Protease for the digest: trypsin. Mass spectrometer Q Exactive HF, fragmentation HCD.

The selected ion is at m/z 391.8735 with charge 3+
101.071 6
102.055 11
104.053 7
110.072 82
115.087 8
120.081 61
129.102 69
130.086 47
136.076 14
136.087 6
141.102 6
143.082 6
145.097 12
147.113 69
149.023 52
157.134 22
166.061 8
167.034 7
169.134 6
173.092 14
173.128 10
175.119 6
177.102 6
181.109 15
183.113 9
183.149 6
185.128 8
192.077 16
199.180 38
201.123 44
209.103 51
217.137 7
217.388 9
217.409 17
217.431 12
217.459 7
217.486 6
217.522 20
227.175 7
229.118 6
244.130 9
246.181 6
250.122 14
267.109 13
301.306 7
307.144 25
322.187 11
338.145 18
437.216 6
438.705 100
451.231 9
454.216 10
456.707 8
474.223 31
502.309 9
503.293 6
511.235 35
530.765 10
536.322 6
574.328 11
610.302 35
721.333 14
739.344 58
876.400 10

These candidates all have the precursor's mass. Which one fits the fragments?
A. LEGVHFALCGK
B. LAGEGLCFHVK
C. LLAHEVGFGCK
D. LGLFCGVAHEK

Answer: C

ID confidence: 0.99
Assigned peaks: y1 (147.113), y2 (250.122), y3 (307.144), y4 (454.216), y5 (511.235), y6 (610.302), y7 (739.344), y8 (876.400), y8++ (438.705), y9++ (474.223), y10++ (530.765), b2 (227.175), y1-H2O (129.102), y1-NH3 (130.086), y7-H2O (721.333), a2 (199.180), int LA-CO (157.134), int AH-CO (181.109), int LA (185.128), int EV-CO (201.123), int AH (209.103), int EV (229.118), int HE (267.109), int LAH (322.187), int AHE (338.145), int AHEV (437.216), int LAHE (451.231), Imm-E (102.055), Imm-H (110.072), Imm-F (120.081)